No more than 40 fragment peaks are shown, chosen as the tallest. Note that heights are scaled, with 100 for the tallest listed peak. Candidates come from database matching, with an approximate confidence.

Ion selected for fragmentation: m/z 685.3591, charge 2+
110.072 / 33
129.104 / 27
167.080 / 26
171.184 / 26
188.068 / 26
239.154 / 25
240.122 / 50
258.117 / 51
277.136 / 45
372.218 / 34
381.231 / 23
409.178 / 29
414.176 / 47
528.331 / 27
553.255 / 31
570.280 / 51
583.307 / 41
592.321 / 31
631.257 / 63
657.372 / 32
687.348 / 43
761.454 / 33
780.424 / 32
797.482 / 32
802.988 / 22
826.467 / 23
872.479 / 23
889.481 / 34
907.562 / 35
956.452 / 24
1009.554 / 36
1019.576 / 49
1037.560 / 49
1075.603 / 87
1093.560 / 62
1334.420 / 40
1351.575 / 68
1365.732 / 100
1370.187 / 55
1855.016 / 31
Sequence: FEHRIPKEQW
Probability: 99%
PTMs: none
Elemental formula: C64H92N18O16
Theoretical neutral mass: 1368.6939 Da
Mass error: +7.1 ppm
Explained intensity: 23%
Cleavages seen: 6 of 9
Precursor neutral mass: 1368.704 Da
Peak assignments: immonium H (110.072); b3 (414.176); b4-NH3 (553.255); b4 (570.280); b9^2+ (583.307); y5 (687.348); b6 (780.424); a8 (1009.554); b8 (1037.560)

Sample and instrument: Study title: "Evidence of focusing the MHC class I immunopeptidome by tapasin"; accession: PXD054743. The analysed material came from Homo sapiens. No digest: the peptides were measured without adding a protease. Mass spectrometer used: TripleTOF 5600.